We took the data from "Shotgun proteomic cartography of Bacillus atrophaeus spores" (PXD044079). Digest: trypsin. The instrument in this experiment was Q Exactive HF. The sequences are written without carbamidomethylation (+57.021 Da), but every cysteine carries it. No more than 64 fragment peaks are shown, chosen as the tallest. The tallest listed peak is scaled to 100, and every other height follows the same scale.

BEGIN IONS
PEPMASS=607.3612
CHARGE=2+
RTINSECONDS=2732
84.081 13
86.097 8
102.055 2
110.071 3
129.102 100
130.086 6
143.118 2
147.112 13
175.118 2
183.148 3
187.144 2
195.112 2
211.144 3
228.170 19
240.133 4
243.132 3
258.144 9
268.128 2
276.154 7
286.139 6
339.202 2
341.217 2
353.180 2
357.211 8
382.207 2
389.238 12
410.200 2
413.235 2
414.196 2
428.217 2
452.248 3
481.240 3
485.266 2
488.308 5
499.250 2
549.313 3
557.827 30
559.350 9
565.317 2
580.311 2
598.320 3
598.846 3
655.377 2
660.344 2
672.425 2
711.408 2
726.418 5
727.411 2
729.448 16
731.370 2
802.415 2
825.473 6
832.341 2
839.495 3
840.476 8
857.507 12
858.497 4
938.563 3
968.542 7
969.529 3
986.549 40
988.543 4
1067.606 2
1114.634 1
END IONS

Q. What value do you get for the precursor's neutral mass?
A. Applying (m/z − 1.00728) × 2 yields 1212.708 Da.

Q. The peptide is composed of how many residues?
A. The peptide has 11 residues.

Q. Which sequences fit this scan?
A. VKEQGIAVLEK
Certainty: firm

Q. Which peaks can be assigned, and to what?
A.
147.112  y1
276.154  y2
389.238  y3
488.308  y4
559.350  y5
672.425  y6
729.448  y7
857.507  y8
986.549  y9
1114.634  y10
557.827  y10++
228.170  b2
357.211  b3
485.266  b4
655.377  b6
726.418  b7
825.473  b8
938.563  b9
1067.606  b10
129.102  y1-H2O
130.086  y1-NH3
258.144  y2-H2O
839.495  y8-H2O
840.476  y8-NH3
968.542  y9-H2O
969.529  y9-NH3
549.313  y10-NH3++
211.144  b2-NH3
339.202  b3-H2O
598.846  p-NH3++
243.132  internal-LE
341.217  internal-GIAV
413.235  internal-AVLE
84.081  immonium K-NH3
86.097  immonium L/I
102.055  immonium E